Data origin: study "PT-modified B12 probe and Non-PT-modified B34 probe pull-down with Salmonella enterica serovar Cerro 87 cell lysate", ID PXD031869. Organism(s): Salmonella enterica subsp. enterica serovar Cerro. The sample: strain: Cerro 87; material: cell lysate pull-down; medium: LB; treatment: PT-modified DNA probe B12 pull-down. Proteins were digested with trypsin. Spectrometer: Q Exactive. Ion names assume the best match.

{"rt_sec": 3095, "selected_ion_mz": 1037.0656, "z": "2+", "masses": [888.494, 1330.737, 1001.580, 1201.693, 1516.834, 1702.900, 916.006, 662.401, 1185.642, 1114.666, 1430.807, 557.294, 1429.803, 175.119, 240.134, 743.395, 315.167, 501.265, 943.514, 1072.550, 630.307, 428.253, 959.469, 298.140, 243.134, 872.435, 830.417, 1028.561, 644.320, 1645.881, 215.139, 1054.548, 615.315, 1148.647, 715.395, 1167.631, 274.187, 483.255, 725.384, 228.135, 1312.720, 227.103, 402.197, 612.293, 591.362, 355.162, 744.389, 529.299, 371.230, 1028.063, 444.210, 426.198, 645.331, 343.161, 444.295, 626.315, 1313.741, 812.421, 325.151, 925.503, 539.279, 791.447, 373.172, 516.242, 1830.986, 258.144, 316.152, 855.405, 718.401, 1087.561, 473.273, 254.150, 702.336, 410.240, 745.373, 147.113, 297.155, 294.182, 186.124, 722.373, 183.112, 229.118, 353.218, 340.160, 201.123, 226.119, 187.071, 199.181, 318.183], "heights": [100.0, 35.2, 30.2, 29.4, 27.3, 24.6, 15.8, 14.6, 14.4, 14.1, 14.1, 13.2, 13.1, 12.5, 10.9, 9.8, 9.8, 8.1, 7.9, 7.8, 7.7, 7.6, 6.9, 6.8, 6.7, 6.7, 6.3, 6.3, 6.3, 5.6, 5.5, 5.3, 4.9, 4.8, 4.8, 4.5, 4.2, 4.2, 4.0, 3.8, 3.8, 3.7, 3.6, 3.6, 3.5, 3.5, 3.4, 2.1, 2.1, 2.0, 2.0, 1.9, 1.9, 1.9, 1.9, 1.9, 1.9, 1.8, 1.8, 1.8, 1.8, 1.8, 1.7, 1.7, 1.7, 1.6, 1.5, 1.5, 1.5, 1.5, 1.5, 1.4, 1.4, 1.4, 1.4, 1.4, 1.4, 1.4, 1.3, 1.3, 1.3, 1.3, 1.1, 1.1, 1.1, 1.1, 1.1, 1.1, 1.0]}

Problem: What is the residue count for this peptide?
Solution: The peptide is 19 residues long.

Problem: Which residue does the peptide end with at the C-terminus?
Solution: R, arginine.

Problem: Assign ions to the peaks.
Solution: y1 (175.119) | y2 (274.187) | y4 (444.295) | y5 (591.362) | y6 (662.401) | y7 (791.447) | y8 (888.494) | y9 (1001.580) | y10 (1114.666) | y11 (1201.693) | y12 (1330.737) | y13 (1429.803) | y14 (1516.834) | y15 (1645.881) | y16 (1702.900) | y17 (1830.986) | y17^2 (916.006) | b2 (243.134) | b3 (371.230) | b4 (428.253) | b5 (557.294) | b6 (644.320) | b7 (743.395) | b8 (872.435) | b9 (959.469) | b10 (1072.550) | b11 (1185.642) | y12-H2O (1312.720) | b3-H2O (353.218) | b4-H2O (410.240) | b5-H2O (539.279) | b6-H2O (626.315) | b7-H2O (725.384) | b8-NH3 (855.405) | b10-H2O (1054.548) | b11-H2O (1167.631) | a2 (215.139) | a5 (529.299) | a7 (715.395) | p-H2O^2 (1028.063) | p-NH3^2 (1028.561) | int. SL-H2O (183.112) | int. KG (186.124) | int. GE (187.071) | int. SL (201.123) | int. PE (227.103) | int. VE (229.118) | int. EK-H2O (240.134) | int. EK (258.144) | int. EKG-H2O (297.155) | int. PEA (298.140) | int. EKG (315.167) | int. ESV (316.152) | int. FAV (318.183) | int. GESV (373.172) | int. KGES (402.197) | int. EKGE (444.210) | int. PEAFA (516.242) | int. PEAFAV (615.315) | y13 M+1 (1430.807)

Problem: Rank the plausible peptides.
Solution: IEKGESVESLIPEAFAVVR (prob. 99%)

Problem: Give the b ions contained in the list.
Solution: b2, b3, b4, b5, b6, b7, b8, b9, b10 and b11.